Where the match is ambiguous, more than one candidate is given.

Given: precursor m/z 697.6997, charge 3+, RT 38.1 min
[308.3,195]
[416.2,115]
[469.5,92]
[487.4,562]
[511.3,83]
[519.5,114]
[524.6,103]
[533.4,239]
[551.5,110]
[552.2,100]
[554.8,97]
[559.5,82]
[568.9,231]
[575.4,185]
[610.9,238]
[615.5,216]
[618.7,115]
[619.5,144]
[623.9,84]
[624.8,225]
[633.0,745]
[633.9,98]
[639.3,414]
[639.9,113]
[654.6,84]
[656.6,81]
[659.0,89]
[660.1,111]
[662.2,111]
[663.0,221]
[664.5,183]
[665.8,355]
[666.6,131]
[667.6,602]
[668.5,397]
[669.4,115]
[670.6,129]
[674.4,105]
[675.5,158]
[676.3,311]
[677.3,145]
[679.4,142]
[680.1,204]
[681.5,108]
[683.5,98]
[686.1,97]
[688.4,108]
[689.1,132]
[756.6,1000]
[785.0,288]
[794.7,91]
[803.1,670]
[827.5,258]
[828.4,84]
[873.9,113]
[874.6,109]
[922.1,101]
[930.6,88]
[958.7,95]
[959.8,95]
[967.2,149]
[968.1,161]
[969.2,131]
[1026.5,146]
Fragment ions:
416.2: y4
487.4: y5
756.6: y8
827.5: y9
1026.5: y11
533.4: b7^2+
568.9: b8^2+
633.0: b9^2+
803.1: b13^2+
873.9: b15^2+
930.6: b16^2+
828.4: y9 isotope
Assignment: (+229.16)-LREHGNEAQAGPDAALGR (confident)
Calculated monoisotopic mass: 2090.0820 Da
Mass error: -2.3 ppm
Matched intensity: 34%
Cleavages seen: 8 of 17
From protein: 3'(2'),5'-bisphosphate nucleotidase 1 (Bpnt1, A0A1B0GRV0)
Location: 165-182
Order taken from the database: L1-E7, G11-D13, G17-R18

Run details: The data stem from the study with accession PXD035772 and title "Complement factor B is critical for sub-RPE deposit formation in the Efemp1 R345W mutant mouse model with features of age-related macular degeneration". This one is from Mus musculus. The protein sample was treated with trypsin for digestion. Acquired on Orbitrap Fusion Lumos with CID. Fragment masses are of low resolution, good to about 0.5 m/z.